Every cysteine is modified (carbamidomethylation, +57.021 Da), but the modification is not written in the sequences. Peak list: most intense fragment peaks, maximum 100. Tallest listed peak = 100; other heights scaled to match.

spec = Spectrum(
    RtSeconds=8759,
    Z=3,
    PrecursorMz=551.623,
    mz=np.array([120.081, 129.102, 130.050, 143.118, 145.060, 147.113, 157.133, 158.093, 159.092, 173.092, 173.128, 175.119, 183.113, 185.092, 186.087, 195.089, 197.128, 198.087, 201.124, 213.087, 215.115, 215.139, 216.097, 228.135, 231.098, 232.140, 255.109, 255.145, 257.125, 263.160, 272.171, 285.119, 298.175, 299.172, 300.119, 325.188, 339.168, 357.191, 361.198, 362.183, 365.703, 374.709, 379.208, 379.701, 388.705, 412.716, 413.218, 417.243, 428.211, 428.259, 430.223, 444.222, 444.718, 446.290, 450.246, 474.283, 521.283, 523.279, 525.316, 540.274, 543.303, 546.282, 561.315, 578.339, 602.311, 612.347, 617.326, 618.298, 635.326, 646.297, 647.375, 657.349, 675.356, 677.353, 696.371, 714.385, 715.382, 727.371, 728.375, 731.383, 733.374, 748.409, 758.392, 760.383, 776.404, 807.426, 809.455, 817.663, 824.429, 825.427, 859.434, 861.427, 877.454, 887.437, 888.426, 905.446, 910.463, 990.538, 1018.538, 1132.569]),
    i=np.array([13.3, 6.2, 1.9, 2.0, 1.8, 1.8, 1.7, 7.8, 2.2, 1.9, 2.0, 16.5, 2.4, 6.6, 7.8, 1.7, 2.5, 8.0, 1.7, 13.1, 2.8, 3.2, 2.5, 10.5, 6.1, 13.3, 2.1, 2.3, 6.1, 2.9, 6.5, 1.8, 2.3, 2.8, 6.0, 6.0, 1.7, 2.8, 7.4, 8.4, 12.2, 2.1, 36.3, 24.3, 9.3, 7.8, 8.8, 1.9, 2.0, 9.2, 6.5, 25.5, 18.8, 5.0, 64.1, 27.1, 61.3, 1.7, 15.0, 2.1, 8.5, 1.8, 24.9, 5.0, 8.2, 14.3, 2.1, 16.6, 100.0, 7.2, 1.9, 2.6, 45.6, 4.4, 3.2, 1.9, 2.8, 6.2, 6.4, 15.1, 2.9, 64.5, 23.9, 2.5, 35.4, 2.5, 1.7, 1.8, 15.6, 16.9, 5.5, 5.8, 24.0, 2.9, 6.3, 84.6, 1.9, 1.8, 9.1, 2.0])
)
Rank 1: GRFLSNTELNAAFGR 0.99
Mods: none
Monoisotopic mass: 1651.8431 Da
Neutral mass: 1651.847 Da
Annotation: immonium F 120.081 | y1-NH3+ 158.093 | int. LS-CO 173.128 | y1+ 175.119 | int. LS-H2O 183.113 | int. NA 186.087 | int. NT-H2O 198.087 | int. LS 201.124 | int. TE-H2O 213.087 | y2-NH3+ 215.115 | int. NT 216.097 | int. LN 228.135 | int. TE 231.098 | y2+ 232.140 | int. NAA 257.125 | int. LNA 299.172 | b3+ 361.198 | y3-NH3+ 362.183 | y7++ 374.709 | y3+ 379.208 | b7-H2O++ 379.701 | b7++ 388.705 | int. ELNA 428.211 | y8-H2O++ 430.223 | b8-H2O++ 444.222 | b8-NH3++ 444.718 | a4+ 446.290 | y4+ 450.246 | b4+ 474.283 | y5+ 521.283 | b5-H2O+ 543.303 | b5+ 561.315 | b11++ 602.311 | y6-NH3+ 618.298 | y6+ 635.326 | b6-H2O+ 657.349 | b6+ 675.356 | y7-NH3+ 731.383 | y7+ 748.409 | b7-H2O+ 758.392 | b7+ 776.404 | y8-H2O+ 859.434 | y8+ 877.454 | b8-H2O+ 887.437 | b8-NH3+ 888.426 | b8+ 905.446 | a9+ 990.538 | b9+ 1018.538 | b10+ 1132.569

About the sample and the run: Enzyme used for proteolysis: trypsin. Data were collected with HCD fragmentation on Q Exactive.